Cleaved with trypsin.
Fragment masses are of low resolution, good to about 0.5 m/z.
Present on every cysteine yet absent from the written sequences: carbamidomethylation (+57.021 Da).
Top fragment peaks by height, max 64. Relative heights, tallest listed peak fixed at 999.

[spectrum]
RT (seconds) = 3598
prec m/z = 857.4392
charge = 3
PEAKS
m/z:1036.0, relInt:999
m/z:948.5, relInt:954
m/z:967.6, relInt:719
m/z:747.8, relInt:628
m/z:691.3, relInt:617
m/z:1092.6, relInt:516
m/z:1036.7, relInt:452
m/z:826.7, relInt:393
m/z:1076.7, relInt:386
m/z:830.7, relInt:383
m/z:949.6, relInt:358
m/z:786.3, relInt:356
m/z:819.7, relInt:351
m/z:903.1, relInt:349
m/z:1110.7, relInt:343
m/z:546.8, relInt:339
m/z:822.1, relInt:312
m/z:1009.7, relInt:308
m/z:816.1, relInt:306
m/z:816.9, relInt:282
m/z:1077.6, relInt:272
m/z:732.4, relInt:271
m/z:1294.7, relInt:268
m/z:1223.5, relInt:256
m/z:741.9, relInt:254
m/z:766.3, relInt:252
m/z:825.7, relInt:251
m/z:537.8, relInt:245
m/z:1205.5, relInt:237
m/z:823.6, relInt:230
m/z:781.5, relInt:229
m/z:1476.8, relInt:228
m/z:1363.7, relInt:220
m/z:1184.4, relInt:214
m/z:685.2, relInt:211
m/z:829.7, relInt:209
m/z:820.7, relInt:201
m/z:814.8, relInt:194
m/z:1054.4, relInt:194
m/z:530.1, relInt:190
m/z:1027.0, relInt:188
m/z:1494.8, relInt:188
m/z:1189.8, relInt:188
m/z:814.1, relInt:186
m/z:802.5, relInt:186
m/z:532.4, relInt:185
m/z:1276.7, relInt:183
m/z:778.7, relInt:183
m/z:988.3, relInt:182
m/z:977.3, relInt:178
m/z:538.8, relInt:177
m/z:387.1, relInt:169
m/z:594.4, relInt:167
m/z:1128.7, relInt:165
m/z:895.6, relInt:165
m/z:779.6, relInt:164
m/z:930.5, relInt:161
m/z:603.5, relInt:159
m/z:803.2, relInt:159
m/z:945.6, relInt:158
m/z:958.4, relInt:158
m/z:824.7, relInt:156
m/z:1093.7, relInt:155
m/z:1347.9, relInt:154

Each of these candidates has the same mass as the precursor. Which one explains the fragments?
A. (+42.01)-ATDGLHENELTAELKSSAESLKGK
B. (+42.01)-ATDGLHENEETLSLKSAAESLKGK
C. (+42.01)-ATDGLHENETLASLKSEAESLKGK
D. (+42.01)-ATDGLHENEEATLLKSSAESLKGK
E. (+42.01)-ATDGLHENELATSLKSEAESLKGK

Candidate C: (+42.01)-ATDGLHENETLASLKSEAESLKGK. Count of matched b and y ions: 16 for A, 12 for B, 23 for C, 12 for D and 20 for E.

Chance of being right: 0.99
Explained peaks:
* 532.4 = y5
* 732.4 = y7
* 948.5 = y9
* 1076.7 = y10
* 1189.8 = y11
* 1347.9 = y13
* 781.5 = y15++
* 903.1 = y17++
* 967.6 = y18++
* 1036.0 = y19++
* 1092.6 = y20++
* 786.3 = y22+++
* 387.1 = b4
* 766.3 = b7
* 1009.7 = b9
* 1110.7 = b10
* 1223.5 = b11
* 1294.7 = b12
* 1494.8 = b14
* 1184.4 = b22++
* 930.5 = y9-H2O
* 1363.7 = b13-H2O
* 1476.8 = b14-H2O
* 691.3 = b13++ or y19+++
* 747.8 = b14++ or y21+++
* 1276.7 = y12 or b12-H2O
* 949.6 = y9 13C
* 1077.6 = y10 13C